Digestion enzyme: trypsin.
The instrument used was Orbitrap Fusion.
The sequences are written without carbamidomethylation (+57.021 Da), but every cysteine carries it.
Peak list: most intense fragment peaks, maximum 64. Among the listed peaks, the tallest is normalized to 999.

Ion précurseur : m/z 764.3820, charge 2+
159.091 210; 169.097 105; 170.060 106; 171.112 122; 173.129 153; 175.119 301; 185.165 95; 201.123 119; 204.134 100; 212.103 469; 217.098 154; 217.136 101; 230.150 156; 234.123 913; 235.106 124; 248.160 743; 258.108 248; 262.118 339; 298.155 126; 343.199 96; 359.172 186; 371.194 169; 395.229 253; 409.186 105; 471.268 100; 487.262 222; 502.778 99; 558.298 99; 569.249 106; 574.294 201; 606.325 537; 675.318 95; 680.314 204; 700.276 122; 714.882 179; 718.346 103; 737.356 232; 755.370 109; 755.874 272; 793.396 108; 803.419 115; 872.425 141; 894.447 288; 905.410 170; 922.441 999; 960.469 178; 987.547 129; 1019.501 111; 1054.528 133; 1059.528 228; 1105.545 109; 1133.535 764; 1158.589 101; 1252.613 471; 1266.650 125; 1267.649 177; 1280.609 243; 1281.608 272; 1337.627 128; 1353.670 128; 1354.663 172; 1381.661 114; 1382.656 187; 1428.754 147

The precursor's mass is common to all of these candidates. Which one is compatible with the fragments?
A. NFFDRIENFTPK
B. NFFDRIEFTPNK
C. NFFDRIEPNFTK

C, sequence NFFDRIEPNFTK.

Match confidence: confident, 99%
Peak identities:
internal PN	212.10
y2-18	230.15
a2	234.12
y2	248.16
b2	262.12
internal PNF	359.17
y3	395.23
b3	409.19
y8(2+)	502.78
y5	606.33
b5	680.31
y6-17	718.35
p-18(2+)	755.37
p-17(2+)	755.87
b6	793.40
a7	894.45
b7-17	905.41
b7	922.44
b8	1019.50
a9	1105.55
b9	1133.54
a10	1252.61
y10	1266.65
y10 iso1	1267.65
b10	1280.61
b10 iso1	1281.61
b11	1381.66
b11 iso1	1382.66